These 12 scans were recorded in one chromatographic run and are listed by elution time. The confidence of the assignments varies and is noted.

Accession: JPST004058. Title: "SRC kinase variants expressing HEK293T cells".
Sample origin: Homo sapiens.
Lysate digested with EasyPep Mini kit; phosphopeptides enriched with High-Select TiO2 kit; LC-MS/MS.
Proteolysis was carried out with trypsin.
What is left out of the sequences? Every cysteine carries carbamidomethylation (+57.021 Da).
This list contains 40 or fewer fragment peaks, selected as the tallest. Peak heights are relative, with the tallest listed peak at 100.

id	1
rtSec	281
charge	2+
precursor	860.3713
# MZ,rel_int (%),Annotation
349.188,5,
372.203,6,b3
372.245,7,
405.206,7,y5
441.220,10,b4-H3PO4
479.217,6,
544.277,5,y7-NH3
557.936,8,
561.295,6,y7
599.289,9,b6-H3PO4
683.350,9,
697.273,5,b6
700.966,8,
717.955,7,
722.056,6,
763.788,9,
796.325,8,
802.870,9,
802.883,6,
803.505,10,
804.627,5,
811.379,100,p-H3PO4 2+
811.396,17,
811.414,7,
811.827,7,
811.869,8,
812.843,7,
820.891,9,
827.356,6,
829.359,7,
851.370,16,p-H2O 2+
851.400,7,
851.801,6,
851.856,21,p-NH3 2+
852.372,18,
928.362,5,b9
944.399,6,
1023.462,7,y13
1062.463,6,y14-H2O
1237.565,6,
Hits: {"RTNS(ph)TGGSSGSSVGGGSGK": "70%", "RT(ph)NSTGGSSGSSVGGGSGK": "10%", "RTNST(ph)GGSSGSSVGGGSGK": "5%"}

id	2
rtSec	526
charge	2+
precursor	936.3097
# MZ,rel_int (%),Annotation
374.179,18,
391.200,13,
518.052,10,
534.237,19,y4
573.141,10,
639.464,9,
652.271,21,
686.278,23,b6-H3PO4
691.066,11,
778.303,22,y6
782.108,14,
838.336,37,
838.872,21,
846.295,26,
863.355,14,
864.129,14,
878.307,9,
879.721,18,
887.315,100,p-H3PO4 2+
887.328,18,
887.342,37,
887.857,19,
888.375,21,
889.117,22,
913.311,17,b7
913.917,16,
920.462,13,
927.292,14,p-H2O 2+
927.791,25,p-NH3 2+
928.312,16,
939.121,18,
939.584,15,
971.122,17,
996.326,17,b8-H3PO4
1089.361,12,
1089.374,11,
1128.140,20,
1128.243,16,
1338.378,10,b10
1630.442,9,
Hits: {"RSEDES(ph)ET(ph)EDEEEK": "75%", "RS(ph)EDESET(ph)EDEEEK": "10%"}

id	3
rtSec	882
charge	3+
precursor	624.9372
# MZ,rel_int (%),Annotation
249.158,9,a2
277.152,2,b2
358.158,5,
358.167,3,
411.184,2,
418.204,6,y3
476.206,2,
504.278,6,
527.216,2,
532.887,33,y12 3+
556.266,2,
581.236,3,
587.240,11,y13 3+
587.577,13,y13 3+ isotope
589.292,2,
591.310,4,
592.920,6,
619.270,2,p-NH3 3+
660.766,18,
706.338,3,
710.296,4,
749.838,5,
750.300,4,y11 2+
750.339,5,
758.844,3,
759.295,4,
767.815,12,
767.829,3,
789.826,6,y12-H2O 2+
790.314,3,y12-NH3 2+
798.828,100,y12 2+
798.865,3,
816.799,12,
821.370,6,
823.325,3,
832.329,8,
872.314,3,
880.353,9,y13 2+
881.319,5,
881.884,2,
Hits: {"IYPSREEY(ph)EAHQDR": "85%"}

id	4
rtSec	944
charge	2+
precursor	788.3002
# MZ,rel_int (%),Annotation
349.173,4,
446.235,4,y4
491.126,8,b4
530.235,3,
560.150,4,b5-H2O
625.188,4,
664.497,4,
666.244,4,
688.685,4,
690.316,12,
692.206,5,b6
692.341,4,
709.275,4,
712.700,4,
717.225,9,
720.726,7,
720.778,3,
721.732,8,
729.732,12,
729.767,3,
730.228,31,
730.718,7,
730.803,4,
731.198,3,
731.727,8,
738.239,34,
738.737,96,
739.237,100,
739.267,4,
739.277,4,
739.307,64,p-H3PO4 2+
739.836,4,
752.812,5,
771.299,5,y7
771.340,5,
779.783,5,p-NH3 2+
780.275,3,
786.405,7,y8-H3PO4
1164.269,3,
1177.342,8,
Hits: {"AHS(ph)DSNLSAS(ph)AAER": "45%", "AHS(ph)DSNLS(ph)ASAAER": "40%"}

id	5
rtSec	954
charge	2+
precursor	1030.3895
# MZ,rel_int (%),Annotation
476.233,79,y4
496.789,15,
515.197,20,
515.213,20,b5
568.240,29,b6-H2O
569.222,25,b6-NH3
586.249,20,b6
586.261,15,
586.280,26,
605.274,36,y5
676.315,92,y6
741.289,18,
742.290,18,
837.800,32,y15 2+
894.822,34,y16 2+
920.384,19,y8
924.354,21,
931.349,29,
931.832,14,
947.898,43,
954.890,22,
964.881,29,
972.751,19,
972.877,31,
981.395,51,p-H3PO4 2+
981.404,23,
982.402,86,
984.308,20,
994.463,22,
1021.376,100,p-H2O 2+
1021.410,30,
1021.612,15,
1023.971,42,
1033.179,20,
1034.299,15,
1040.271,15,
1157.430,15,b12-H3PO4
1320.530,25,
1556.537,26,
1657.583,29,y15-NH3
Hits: {"EAANEAGDSS(ph)QDEAEDDVK": "80%", "EAANEAGDS(ph)SQDEAEDDVK": "15%"}

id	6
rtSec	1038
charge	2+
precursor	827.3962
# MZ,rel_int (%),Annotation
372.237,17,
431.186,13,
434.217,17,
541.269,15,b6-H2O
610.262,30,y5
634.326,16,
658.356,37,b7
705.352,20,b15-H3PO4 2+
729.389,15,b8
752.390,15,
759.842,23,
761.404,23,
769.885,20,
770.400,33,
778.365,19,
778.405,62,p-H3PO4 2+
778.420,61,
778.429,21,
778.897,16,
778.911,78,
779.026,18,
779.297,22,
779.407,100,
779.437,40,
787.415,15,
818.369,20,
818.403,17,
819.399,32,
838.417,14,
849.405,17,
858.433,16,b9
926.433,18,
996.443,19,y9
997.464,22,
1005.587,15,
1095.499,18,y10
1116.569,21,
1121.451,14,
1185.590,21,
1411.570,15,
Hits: {"KNGSTAVAESVAS(ph)PQK": "55%", "KNGSTAVAES(ph)VASPQK": "35%"}

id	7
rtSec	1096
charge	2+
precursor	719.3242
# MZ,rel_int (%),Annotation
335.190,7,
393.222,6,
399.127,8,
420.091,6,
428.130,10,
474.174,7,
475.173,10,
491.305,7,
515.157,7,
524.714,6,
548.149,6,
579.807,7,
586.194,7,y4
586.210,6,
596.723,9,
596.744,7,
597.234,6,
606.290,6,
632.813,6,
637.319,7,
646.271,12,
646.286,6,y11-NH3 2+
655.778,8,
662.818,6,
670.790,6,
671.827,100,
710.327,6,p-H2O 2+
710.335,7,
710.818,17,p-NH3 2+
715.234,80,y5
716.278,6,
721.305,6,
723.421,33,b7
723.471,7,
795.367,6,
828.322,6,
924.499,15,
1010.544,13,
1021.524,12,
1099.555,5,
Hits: {"EPRALGVEDT(ph)DR": "60%"}

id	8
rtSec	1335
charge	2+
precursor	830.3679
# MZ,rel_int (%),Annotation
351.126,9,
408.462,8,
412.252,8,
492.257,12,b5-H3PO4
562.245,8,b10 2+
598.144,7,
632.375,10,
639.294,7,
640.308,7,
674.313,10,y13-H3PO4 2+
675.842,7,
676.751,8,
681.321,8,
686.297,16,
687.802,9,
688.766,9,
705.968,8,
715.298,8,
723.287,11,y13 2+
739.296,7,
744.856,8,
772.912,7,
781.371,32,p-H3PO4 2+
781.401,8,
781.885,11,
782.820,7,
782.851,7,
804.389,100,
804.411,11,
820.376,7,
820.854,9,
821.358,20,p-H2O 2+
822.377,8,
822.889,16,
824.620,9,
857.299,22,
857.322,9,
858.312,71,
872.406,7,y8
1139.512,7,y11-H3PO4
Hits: {"TIAHS(ph)PTSFTESSSK": "85%"}

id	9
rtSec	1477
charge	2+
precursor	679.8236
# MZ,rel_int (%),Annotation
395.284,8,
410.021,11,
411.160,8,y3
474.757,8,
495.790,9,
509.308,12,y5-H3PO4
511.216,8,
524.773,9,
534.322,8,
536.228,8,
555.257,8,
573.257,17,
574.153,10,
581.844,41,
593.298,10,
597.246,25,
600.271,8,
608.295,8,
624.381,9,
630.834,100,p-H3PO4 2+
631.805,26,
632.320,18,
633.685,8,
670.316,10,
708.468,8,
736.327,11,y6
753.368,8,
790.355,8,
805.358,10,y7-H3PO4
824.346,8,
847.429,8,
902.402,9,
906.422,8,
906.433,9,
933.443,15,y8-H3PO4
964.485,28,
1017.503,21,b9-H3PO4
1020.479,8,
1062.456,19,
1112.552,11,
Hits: {"TLIKS(ph)EPVS(ph)PK": "95%"}

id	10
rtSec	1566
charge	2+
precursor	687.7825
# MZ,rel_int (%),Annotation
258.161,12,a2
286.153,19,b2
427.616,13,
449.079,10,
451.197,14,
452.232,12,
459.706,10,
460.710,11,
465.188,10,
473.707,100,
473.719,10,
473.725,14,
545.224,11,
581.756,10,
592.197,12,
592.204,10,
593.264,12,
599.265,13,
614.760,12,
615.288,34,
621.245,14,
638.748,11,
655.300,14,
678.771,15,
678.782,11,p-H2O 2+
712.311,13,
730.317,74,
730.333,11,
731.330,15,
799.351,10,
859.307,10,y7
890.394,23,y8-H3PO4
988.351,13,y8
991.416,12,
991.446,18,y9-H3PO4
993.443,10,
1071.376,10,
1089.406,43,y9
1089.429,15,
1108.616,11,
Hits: {"VWTESS(ph)SDDLR": "35%", "VWTESSS(ph)DDLR": "30%", "VWTES(ph)SSDDLR": "25%"}

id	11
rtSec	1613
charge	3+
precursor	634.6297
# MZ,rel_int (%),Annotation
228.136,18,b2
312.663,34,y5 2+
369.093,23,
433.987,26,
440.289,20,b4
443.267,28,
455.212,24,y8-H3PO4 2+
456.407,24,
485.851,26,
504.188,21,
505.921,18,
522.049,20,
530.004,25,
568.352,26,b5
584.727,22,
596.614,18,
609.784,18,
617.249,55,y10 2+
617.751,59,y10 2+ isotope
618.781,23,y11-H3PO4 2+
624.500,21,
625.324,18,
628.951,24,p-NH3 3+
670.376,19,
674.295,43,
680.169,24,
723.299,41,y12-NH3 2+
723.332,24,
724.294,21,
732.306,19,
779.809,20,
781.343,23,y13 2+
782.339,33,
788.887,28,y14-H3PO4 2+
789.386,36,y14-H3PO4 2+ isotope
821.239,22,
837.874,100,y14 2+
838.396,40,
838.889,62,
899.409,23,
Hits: {"NILVQTPESES(ph)PQSHR": "60%", "NILVQTPES(ph)ESPQSHR": "15%", "NILVQTPESESPQS(ph)HR": "10%"}

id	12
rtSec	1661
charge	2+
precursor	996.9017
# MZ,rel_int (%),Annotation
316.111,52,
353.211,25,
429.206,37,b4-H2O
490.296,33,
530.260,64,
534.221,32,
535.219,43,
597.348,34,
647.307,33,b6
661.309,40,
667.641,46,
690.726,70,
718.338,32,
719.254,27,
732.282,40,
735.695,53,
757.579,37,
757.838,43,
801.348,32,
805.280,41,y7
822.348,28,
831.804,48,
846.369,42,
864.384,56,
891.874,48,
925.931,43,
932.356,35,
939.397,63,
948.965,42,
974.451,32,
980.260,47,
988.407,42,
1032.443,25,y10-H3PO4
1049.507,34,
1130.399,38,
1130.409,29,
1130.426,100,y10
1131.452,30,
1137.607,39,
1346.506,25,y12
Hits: {"IAFDAESEPNNSSGS(ph)MEK": "35%", "IAFDAESEPNNSS(ph)GSMEK": "15%", "IAFDAESEPNNS(ph)SGSMEK": "10%"}